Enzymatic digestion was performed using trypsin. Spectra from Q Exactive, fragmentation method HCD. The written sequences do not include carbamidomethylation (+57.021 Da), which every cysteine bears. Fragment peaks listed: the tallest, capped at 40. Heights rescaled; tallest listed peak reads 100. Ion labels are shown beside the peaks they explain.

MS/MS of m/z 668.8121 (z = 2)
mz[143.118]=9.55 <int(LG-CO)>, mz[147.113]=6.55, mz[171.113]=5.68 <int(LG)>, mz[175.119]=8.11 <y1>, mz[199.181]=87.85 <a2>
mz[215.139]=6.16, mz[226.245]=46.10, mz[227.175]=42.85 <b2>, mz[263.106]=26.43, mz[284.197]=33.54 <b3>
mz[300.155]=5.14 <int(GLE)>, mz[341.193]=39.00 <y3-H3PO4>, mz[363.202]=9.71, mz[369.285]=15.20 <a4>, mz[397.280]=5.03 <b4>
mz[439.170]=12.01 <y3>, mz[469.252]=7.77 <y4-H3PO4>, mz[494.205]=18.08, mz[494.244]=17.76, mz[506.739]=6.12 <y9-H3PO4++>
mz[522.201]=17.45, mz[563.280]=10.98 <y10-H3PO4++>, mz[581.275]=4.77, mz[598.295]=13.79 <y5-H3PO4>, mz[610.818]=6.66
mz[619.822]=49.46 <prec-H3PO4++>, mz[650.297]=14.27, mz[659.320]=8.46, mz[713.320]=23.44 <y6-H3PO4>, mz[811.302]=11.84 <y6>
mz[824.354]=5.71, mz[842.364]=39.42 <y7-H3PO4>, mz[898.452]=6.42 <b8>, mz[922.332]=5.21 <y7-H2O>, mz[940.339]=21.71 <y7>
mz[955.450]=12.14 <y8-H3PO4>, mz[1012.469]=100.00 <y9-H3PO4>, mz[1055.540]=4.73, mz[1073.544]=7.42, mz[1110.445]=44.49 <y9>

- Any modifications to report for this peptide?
  The answer is yes: phosphorylation on S10.

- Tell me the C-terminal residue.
  That is arginine (R).

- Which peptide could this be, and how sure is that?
  LLGLEDEQPS[+79.9663]R
Confidence in the match: secure
Next best: n/a

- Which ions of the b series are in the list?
  b2, b3, b4 and b8.

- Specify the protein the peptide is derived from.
  Pyridoxal phosphate (PLP)-dependent transferases superfamily protein (At2g23520, F4IMJ8), residues 648 to 658 (shared; other genes: 2).

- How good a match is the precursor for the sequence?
  Computed m/z 668.8109, giving +1.9 ppm error.